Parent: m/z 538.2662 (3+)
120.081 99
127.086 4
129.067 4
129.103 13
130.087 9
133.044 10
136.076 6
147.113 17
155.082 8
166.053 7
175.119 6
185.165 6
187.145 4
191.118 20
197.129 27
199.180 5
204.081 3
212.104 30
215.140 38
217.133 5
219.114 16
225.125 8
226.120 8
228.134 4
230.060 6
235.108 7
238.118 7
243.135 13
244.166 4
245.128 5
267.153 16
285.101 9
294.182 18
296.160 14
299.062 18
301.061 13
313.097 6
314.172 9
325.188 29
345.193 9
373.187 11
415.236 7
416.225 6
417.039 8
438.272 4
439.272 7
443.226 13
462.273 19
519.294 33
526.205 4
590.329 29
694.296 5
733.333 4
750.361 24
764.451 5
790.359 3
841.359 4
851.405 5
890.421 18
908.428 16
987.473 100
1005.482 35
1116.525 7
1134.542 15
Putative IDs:
- ELAFFPGTC(cam)AGPAFK (99%)
Explained intensity: 70%
Cleavages seen: 11 of 14
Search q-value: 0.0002
Source protein: BPL/LPL catalytic domain-containing protein (SMACR_00725, A0A8S9A2F1)
Protein positions: 126-140
Taxon: Sordaria macrospora
Neutral mass: 1611.777 Da
Order not shown by the fragments: E1-L2, P12-A13
Ions assigned: y1 at 147.113, y2 at 294.182, y4 at 462.273, y5 at 519.294, y6 at 590.329, y7 at 750.361, y8 at 851.405, y9 at 908.428, y10 at 1005.482, b2 at 243.135, b3 at 314.172, y1-H2O at 129.103, y1-NH3 at 130.087, y7-NH3 at 733.333, y9-H2O at 890.421, y10-H2O at 987.473, y11-H2O at 1134.542, b2-H2O at 225.125, b3-H2O at 296.160, b4-H2O at 443.226, a2 at 215.140, int(PG-CO) at 127.086, int(AG) at 129.067, int(PG) at 155.082, int(AF-CO) at 191.118, int(FP-CO) at 217.133, int(AF) at 219.114, int(AGP) at 226.120, int(FP) at 245.128, int(GPAF) at 373.187, F immonium at 120.081, C(cam) immonium at 133.044

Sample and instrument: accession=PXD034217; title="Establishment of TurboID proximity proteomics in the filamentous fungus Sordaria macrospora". The analysed material came from Sordaria macrospora. Sample conditions: material: mycelium; medium: Sordaria Westergaard's medium with 50 nM biotin and 40 mg/L arginine; time: 4 days growth; treatment: biotin boost 10 µM, 30 min; extract: biotin affinity purification (Strep-Tactin). Proteolytic enzyme: trypsin. Measurements were performed with Q Exactive HF as the instrument. Multiply charged fragments may be listed at their singly charged m/z, since the data were charge-deconvoluted.